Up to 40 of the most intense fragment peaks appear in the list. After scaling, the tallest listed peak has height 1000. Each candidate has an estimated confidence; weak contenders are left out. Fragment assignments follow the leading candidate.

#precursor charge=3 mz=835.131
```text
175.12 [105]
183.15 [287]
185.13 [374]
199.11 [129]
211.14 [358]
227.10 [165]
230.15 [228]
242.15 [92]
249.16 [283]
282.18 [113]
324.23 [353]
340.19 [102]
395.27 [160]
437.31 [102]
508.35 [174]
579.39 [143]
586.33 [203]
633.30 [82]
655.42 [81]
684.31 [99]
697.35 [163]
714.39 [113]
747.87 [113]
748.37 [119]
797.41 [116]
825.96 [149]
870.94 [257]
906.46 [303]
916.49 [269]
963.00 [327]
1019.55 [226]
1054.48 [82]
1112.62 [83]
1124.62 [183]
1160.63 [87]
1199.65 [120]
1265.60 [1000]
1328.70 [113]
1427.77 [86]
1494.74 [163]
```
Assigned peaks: 175.12 is y1 +R; 684.31 is y6; 1265.60 is y12; 633.30 is y12^2; 697.35 is y13^2 +K; 1494.74 is y14 +T; 747.87 is y14^2; 797.41 is y15^2 +V; 870.94 is y16^2 +F; 906.46 is y17^2 +A; 963.00 is y18^2 +L; 1019.55 is y19^2 +L; 1124.62 is y21^2 +PL; 185.13 is b2 +AL; 579.39 is b6; 183.15 is int. PL-28; 211.14 is int. PL; 230.15 is int. TK; 242.15 is int. GAL; 282.18 is int. LAP; 324.23 is int. PLL; 395.27 is int. LAPL; 437.31 is int. PLLL; 508.35 is int. PLLLA; 655.42 is int. PLLLAF; 748.37 is y14^2+i
Putative peptide: ALAPLLLAFVTKPNGALETCSFAR, probability 0.99
Intensity explained: 74% | Backbone bonds with an ion: 12 of 23 | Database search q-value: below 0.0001 | Taxon: Mus musculus

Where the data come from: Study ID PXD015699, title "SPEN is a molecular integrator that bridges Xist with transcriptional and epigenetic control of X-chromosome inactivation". This one is from Mus musculus. The digest was prepared with trypsin. Instrument = Q Exactive HF-X; fragmentation = HCD.